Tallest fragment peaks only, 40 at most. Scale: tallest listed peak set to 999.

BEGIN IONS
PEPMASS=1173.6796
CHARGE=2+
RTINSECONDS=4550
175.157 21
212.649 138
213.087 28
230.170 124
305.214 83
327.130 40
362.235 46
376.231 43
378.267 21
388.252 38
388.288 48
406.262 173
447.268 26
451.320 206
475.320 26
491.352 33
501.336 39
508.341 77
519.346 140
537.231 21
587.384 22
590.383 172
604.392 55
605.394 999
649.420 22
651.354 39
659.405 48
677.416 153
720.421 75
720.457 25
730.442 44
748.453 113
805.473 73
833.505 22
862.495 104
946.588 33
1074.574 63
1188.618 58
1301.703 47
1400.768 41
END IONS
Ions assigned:
m/z 451.320: y1+
m/z 508.341: y2+
m/z 605.394: y3+
m/z 720.421: y4+
m/z 833.505: y5+
m/z 946.588: y6+
m/z 406.262: b1+
m/z 519.346: b2+
m/z 590.383: b3+
m/z 677.416: b4+
m/z 748.453: b5+
m/z 805.473: b6+
m/z 862.495: b7+
m/z 1074.574: b9+
m/z 1188.618: b10+
m/z 1301.703: b11+
m/z 1400.768: b12+
m/z 587.384: y3-H2O+
m/z 501.336: b2-H2O+
m/z 659.405: b4-H2O+
m/z 730.442: b5-H2O+
m/z 378.267: a1+
m/z 491.352: a2+
m/z 649.420: a4+
m/z 720.457: a5+
m/z 213.087: int. PD
m/z 327.130: int. PDN
m/z 305.214: intact tag
Putative peptide: (+304.21)-TLASAGGPDNLVLLDPGK(+304.21) 99%
Modified residues: a TMTpro tag on the N-terminus and a TMTpro tag on K18; Formula: C92[13C]14H178N22[15N]4O32; Intensity explained: 83%; Species: Rattus norvegicus; Neutral mass: 2345.345 Da

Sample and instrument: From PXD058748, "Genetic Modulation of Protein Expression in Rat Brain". Sample organism: Rattus norvegicus. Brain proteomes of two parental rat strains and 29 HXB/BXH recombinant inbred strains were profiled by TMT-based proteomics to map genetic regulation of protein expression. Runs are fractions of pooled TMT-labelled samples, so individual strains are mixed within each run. Sample details: material: whole brain. Digestion was done with trypsin. MS/MS on Orbitrap Fusion, fragmentation by HCD.